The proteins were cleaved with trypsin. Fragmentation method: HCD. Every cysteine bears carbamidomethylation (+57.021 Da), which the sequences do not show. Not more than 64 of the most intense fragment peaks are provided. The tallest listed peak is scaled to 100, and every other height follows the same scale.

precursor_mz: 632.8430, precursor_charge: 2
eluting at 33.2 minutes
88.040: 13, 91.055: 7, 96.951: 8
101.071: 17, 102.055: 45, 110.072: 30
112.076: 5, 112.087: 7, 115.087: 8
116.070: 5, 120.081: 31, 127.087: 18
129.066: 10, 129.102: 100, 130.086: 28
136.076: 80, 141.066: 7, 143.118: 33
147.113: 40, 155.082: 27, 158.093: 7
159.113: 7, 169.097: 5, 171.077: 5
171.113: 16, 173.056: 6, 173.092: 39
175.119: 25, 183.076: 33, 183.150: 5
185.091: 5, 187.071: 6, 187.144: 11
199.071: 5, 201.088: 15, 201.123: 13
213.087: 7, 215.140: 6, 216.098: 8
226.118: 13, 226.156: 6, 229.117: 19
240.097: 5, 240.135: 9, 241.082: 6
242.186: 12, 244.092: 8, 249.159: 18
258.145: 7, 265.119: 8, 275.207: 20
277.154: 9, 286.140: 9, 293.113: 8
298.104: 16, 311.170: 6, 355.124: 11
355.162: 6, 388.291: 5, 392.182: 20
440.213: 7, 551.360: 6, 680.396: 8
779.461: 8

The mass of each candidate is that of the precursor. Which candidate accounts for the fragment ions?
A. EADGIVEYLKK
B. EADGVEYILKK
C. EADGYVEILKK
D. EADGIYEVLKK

Which one? A, EADGIVEYLKK. Matched b and y fragment ions: 7 for A, 4 for B, 4 for C and 5 for D.

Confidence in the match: almost certain, 99%
Annotation: 147.113 y1+; 275.207 y2+; 388.291 y3+; 551.360 y4+; 680.396 y5+; 779.461 y6+; 201.088 b2+; 129.102 y1-H2O+; 130.086 y1-NH3+; 183.076 b2-H2O+; 298.104 b3-H2O+; 355.124 b4-H2O+; 102.055 a1+; 173.092 a2+; 244.092 internal ADG; 286.140 internal DGI; 392.182 internal VEY; 88.040 Imm-D; 136.076 Imm-Y